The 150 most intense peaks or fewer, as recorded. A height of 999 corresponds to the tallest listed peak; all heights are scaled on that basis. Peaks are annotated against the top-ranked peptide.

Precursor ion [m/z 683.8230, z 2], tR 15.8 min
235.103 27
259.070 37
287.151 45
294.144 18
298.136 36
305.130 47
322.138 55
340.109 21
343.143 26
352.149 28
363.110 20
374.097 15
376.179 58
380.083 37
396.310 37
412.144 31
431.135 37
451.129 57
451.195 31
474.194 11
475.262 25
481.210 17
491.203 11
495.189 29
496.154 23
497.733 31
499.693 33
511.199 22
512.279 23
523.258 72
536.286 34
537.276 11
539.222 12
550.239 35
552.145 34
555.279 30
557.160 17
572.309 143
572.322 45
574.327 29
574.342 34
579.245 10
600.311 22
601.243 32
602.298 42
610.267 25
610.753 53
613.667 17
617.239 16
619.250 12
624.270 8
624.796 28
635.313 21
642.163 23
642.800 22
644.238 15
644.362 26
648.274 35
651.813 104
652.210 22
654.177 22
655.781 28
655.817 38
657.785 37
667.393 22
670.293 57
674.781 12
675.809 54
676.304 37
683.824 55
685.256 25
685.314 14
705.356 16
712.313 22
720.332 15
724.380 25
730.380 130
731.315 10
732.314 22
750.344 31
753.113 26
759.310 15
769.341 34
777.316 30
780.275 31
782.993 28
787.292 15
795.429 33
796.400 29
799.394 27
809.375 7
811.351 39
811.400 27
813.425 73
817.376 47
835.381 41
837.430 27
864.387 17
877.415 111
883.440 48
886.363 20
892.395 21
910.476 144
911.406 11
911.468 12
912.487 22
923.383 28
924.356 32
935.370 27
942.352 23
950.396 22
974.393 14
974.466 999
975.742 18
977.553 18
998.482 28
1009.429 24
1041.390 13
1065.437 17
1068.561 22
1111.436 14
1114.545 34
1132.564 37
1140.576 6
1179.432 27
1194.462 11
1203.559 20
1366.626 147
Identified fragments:
475.262,y4+
572.309,y5+
730.380,y7+
877.415,y8+
974.466,y9+
523.258,y10++
1132.564,y11+
1203.559,y12+
602.298,y12++
235.103,b2+
322.138,b3+
892.395,b9+
555.279,y5-NH3+
910.476,y9-CH4SO+
1114.545,y11-H2O+
619.250,b6-H2O+
777.316,b8-H2O+
294.144,a3+
864.387,a9+
683.824,precursor++
1366.626,precursor+
Suggested sequence: YASAPM[+15.9949]SAPQATR (99%)
Modified residues: oxidation on M6 | Elemental formula: C57H91N17O20S | Monoisotopic mass: 1365.6347 Da | Error: -2.4 ppm | Cleavages seen: 8 of 12 | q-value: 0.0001 | Neutral mass: 1365.631 Da | Order not shown by the fragments: S7-A8, Q10-R13

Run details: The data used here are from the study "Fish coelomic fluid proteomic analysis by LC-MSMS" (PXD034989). The sample was digested using trypsin. MS/MS acquired on timsTOF Pro.